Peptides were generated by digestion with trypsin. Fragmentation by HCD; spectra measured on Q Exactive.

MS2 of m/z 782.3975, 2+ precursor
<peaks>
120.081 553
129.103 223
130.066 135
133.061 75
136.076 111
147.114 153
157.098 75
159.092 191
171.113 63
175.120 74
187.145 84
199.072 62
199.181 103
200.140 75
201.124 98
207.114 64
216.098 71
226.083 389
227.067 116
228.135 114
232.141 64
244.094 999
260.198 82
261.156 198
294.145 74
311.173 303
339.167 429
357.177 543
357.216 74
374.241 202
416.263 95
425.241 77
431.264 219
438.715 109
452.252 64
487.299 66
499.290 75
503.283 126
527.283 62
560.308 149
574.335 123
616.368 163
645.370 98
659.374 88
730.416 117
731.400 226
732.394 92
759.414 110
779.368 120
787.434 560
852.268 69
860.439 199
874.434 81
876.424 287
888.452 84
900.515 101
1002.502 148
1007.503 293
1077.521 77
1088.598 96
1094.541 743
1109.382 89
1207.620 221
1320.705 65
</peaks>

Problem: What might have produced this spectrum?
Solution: ENLLSFEDLENLK (prob. 99%)

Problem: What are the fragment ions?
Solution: 147.114 = y1 +K, 260.198 = y2 +L, 374.241 = y3 +N, 503.283 = y4 +E, 616.368 = y5 +L, 731.400 = y6 +D, 860.439 = y7 +E, 1007.503 = y8 +F, 1094.541 = y9 +S, 1207.620 = y10 +L, 1320.705 = y11 +L, 244.094 = b2 +EN, 357.177 = b3 +L, 129.103 = y1-H2O, 357.216 = y3-NH3, 1077.521 = y9-NH3, 226.083 = b2-H2O, 227.067 = b2-NH3, 339.167 = b3-H2O, 452.252 = b4-H2O, 216.098 = a2, 200.140 = int NL-CO, 201.124 = int LS, 228.135 = int NL, 120.081 = imm(F)
Another precursor seems to contribute: DQGSC(cam)GSC(cam)WAFSTIGAVEGINK (3+, m/z 782.01): 261.156 = y2, 431.264 = y4, 560.308 = y5, 659.374 = y6, 730.416 = y7, 787.434 = y8, 852.268 = b8, 900.515 = y9, 1088.598 = y11, 1109.382 = b10